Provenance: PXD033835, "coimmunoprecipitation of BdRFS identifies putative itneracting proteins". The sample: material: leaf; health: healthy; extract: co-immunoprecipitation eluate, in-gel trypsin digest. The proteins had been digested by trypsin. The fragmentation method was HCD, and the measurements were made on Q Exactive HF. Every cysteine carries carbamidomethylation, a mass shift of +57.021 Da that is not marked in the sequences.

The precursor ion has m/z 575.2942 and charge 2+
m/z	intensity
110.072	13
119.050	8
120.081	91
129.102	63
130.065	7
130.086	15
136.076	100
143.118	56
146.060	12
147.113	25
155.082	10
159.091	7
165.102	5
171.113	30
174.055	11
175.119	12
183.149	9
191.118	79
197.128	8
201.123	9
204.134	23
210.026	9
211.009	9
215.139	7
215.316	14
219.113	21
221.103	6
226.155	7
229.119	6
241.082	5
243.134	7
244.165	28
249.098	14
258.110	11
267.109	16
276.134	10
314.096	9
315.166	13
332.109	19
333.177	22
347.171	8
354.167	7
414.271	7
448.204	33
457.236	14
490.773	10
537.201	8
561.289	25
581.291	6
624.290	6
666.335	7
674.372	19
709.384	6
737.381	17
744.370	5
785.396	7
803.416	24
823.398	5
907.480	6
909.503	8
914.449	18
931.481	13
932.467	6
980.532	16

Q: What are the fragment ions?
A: y1 (147.11); y2 (204.13); y3 (333.18); y4 (448.20); y5 (561.29); y6 (674.37); y7 (803.42); y8 (931.48); b2 (219.11); b3 (347.17); y1-18 (129.10); y1-17 (130.09); y3-18 (315.17); y8-17 (914.45); y8-18^2+ (457.24); a2 (191.12); int(ID-28) (201.12); int(EL-28) (215.14); int(ID) (229.12); int(EL) (243.13); int(QE) (258.11); int(FQ) (276.13); Imm-F (120.08)

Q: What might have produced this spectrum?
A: AFQELIDEGK
Assignment confidence: 99%
Other candidates: nothing close
Likely interfering peptide: GIAGGMHIGLPK, 2+, precursor 575.83. Ions: b2 (171.11); y2 (244.17); y4 (414.27); b7 (624.29); b8 (737.38); b10 (907.48); y9 (909.50); y10 (980.53)